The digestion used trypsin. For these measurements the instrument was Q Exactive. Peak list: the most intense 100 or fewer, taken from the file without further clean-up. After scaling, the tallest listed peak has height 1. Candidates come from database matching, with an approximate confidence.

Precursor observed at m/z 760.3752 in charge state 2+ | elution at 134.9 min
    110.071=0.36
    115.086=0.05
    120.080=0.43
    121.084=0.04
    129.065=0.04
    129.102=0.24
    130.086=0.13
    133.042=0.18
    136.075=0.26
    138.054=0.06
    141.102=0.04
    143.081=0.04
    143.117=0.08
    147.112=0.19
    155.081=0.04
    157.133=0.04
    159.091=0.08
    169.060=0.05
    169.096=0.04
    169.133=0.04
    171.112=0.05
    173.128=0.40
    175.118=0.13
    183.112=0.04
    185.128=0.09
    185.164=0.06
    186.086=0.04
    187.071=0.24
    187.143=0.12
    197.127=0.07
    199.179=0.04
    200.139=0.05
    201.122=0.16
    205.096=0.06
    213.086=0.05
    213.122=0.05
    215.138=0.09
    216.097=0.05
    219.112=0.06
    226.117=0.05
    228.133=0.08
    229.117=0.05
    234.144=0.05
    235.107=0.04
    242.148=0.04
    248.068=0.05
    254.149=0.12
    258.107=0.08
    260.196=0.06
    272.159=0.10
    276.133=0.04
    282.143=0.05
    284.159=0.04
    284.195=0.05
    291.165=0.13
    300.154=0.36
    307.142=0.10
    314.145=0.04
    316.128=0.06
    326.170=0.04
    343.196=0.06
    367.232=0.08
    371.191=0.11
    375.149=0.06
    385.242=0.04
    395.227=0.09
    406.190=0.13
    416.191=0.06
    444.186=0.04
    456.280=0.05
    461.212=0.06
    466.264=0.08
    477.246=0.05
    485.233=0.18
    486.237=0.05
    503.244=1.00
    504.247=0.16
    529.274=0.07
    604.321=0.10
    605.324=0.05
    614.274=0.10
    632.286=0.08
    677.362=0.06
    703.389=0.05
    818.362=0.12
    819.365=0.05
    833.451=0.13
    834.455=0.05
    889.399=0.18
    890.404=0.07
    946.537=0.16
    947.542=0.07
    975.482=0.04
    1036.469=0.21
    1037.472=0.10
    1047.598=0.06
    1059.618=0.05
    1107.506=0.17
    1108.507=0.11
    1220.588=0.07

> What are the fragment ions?
  147.112 y1
  234.144 y2
  291.165 y3
  406.190 y4
  503.244 y5
  632.286 y6
  818.362 y7
  889.399 y8
  1036.469 y9
  1107.506 y10
  1220.588 y11
  187.071 b2
  300.154 b3
  129.102 y1-18
  130.086 y1-17
  485.233 y5-18
  614.274 y6-18
  169.060 b2-18
  282.143 b3-18
  395.227 b4-18
  466.264 b5-18
  272.159 a3
  143.117 internal-GI-28
  157.133 internal-IA-28
  171.112 internal-GI
  185.128 internal-IA
  213.086 internal-PN[Deamidated]
  219.112 internal-AF
  284.195 internal-GII
  316.128 internal-WE
  120.080 Imm-F
  159.091 Imm-W
  121.084 Imm-F isotope
  486.237 y5-18 isotope
  504.247 y5 isotope
  819.365 y7 isotope
  890.404 y8 isotope
  1037.472 y9 isotope
  1108.507 y10 isotope

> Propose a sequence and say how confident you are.
EGIIAFAWEPN[Deamidated]GSK
Certainty: very high, 99%